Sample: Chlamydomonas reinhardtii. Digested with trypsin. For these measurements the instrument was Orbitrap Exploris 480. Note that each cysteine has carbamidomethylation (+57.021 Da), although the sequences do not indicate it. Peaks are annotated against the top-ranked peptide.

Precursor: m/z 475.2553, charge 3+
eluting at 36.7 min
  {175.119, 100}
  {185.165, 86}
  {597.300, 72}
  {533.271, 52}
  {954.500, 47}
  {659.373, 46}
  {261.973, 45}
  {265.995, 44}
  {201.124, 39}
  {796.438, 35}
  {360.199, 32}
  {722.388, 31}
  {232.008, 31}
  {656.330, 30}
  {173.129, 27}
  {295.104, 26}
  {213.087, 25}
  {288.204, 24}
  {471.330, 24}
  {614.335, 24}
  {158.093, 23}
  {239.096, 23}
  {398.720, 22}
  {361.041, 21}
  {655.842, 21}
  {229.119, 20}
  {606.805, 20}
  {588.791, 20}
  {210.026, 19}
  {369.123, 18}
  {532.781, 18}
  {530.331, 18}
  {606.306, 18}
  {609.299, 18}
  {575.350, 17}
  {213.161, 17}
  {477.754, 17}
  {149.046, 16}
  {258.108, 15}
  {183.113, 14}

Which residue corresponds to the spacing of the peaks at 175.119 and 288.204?
The residue mass of leucine or isoleucine (L/I) is 113.084, which matches the gap of 113.085.

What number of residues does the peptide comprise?
It has 12 residues.

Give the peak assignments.
158.093 = y1-NH3, 175.119 = y1, 185.165 = a2, 201.124 = internal-VE-CO, 213.161 = b2, 229.119 = internal-VE, 258.108 = internal-EQ, 288.204 = y2, 398.720 = y6++, 477.754 = y8++, 530.331 = y4, 532.781 = y9-H2O++, 533.271 = y9-NH3++, 597.300 = y10-H2O++, 606.306 = y10++, 606.805 = y10++ isotope, 655.842 = y11++, 659.373 = y5, 796.438 = y6, 954.500 = y8

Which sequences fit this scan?
IVEQGTHEELLR, probability 99%

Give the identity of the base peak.
m/z 175.119 is assigned as y1, that is, the last residue (R), charge 1+.

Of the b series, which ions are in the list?
b2.